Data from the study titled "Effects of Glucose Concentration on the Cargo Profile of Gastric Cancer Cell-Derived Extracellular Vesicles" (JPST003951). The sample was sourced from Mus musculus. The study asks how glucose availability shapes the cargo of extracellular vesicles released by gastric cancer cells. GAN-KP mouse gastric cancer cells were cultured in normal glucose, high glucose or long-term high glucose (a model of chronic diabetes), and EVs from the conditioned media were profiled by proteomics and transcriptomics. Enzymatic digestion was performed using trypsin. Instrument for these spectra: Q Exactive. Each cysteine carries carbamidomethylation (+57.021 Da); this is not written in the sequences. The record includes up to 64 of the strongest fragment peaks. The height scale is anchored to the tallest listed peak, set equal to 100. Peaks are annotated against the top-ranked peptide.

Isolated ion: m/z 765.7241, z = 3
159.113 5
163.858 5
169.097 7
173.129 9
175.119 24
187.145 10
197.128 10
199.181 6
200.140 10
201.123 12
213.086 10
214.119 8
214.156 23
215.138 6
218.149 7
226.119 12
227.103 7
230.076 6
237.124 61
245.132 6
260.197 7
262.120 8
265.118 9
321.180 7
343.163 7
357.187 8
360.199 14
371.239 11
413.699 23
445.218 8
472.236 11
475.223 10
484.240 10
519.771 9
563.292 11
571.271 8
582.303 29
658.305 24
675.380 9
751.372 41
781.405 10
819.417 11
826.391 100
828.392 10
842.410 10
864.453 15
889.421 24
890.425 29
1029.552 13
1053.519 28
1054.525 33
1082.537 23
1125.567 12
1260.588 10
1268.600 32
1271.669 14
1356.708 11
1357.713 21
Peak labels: y3 +SSK (321.18); y4 +Y (484.24); y5 +S (571.27); y6 +S (658.31); y8 +PA (826.39); y8++ (413.70); y11 +GGL (1053.52); b3 +AER (357.19); b5 +PQ (582.30); b7 +PY (842.41); b8++ +T (472.24); b13 (1356.71); b9-H2O++ (519.77); b10-H2O (1125.57); b10-H2O++ (563.29); VGG internal (214.12); PASS internal (343.16); y11 13C (1054.53)
Sequences that fit:
  AERPQPYTLSVGGLPASSYSSK, probability 99%
Modified residues: none; Formula: C101H159N27O34; Monoisotopic mass: 2294.1543 Da; Explained intensity: 38%; Cleavages seen: 11 of 21; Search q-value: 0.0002